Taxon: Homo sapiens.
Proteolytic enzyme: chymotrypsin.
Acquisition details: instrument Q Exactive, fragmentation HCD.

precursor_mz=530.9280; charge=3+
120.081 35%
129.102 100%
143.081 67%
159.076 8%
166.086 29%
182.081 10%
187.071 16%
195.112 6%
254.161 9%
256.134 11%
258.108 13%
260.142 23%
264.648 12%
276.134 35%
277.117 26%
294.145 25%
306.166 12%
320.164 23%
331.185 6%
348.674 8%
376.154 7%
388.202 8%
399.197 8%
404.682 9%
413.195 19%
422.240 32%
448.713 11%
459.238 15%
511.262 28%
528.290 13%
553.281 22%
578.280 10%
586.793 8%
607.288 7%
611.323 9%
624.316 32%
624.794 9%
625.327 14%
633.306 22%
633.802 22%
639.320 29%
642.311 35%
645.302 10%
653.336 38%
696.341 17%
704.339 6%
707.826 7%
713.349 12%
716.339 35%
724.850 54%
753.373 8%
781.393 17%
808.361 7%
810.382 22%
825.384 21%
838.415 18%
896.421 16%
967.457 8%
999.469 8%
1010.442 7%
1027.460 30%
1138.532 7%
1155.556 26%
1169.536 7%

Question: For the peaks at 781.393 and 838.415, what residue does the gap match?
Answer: gap=57.022; residue=glycine (G); residue mass=57.021

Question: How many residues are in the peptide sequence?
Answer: A total of 15 residues.

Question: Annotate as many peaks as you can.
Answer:
166.086 → y1+
294.145 → y2+
422.240 → y3+
553.281 → y4+
624.316 → y5+
810.382 → y7+
724.850 → y13++
143.081 → b2+
653.336 → b7+
781.393 → b8+
838.415 → b9+
967.457 → b10+
1169.536 → b12+
713.349 → b14++
276.134 → y2-H2O+
277.117 → y2-NH3+
607.288 → y5-NH3+
716.339 → y13-NH3++
704.339 → b14-H2O++
159.076 → int GE-CO
187.071 → int GE
254.161 → int PR
258.108 → int EQ
260.142 → int MK
388.202 → int MKQ
459.238 → int AMKQ
511.262 → int PRAGE
639.320 → int PRAGEQ
120.081 → Imm-F

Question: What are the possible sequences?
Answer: AAPRAGEQGEAMKQF
Confidence: confident, 99%

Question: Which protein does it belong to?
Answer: Protein PRRC2B (PRRC2B, Q5JSZ5), residues 1518 to 1532.

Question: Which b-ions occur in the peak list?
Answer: b2, b7, b8, b9, b10, b12 and b14.

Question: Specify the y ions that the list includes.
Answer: y1, y2, y3, y4, y5, y7 and y13.